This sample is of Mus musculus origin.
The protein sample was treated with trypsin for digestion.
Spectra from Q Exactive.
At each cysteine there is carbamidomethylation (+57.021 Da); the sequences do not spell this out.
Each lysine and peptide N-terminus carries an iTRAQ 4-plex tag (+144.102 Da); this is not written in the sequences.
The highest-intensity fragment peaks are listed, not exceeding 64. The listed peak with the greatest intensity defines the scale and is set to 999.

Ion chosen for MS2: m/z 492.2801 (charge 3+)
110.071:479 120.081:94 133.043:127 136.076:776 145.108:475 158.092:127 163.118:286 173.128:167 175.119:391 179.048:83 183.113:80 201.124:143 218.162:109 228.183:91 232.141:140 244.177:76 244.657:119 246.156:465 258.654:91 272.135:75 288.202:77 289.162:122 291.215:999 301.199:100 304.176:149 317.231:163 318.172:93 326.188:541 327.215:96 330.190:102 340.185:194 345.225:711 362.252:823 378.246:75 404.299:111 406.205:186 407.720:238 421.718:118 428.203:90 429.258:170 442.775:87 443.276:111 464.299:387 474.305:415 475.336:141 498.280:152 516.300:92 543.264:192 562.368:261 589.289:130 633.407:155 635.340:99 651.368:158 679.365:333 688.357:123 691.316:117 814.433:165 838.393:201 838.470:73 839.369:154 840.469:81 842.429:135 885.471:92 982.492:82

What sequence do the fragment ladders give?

For precursor m/z 492.2801 and charge 3+: neutral mass 1473.818 Da.

y series, C-terminal end first, starting from the mass of water plus a proton (19.018):
y1 291.215: +272.197 = K(+144.10)
y2 362.252: +71.037 = A
y3 475.336: +113.084 = L/I
y4 562.368: +87.032 = S
y5 633.407: +71.039 = A
End of the y ladder to MH+: 841.42 = a stretch of undetermined residues

b ladder, starting at 1.007 for a proton, read from the N-terminus:
b? 516.300: +515.293 = a stretch of undetermined residues
b? 679.365: +163.065 = Y
b? 842.429: +163.064 = Y

Combined: {515.293}YYASLAK. These steps give only the mass of each gap. Read L as L or I.

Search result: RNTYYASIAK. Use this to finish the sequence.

(itraq4)-RNT accounts for the 515.293 gap (calc. 515.294).
Peptide mass: 1473.818 Da (calculated).

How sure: high, 99%
Fragment annotation: 291.215 (y1), 362.252 (y2), 475.336 (y3), 562.368 (y4), 633.407 (y5), 516.300 (b3), 258.654 (b3(2+)), 679.365 (b4), 340.185 (b4(2+)), 842.429 (b5), 421.718 (b5(2+)), 345.225 (y2-NH3), 982.492 (b7-H2O), 651.368 (a4), 814.433 (a5), 136.076 (imm. Y), 145.108 (cleaved tag)